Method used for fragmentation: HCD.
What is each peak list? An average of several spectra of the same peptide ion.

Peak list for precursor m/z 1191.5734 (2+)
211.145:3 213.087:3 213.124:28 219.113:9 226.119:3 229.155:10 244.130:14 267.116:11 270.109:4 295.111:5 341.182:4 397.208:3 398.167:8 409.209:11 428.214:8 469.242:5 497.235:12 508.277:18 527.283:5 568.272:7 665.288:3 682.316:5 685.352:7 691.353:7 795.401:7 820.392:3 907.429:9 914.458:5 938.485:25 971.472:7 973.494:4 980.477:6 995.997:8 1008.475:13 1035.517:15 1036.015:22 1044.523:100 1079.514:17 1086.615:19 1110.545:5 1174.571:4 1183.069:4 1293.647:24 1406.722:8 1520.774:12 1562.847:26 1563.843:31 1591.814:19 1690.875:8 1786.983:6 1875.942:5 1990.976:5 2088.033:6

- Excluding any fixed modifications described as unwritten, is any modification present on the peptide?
  Yes. Reportable: deamidation on N4.

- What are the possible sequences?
  YMPN(deam)GGAVANITLATSESWRDK
Confidence: secure
Lower-ranked matches: none close

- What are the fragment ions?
  1044.52,y20++
938.49,y18++
1293.65,y11
1036.02,y20-NH3++
1591.81,y14
1079.51,y9
1035.52,y20-H2O++
244.13,y2-H2O
1008.48,y8
497.24,internal PN(deam)GGAV
1520.77,y13
267.12,a2
907.43,y7
996.00,y19++
1690.88,y15
398.17,internal PN(deam)GGA
1406.72,y12
691.35,y5
2088.03,y20
1990.98,y19
295.11,b2
1875.94,y18
1183.07,precursor-NH3++
270.11,internal PN(deam)G
820.39,y6
213.09,internal PN(deam)

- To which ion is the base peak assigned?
  m/z 1044.523: y20++, the last 20 residues (PNGGAVANITLATSESWRDK), charge 2+.

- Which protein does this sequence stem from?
  Single-stranded DNA-binding protein (ssb, P0AGE0), residues 23 to 44.

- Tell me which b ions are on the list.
  b2.

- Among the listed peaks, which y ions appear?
  y5, y6, y7, y8, y9, y11, y12, y13, y14, y15, y18, y19 and y20.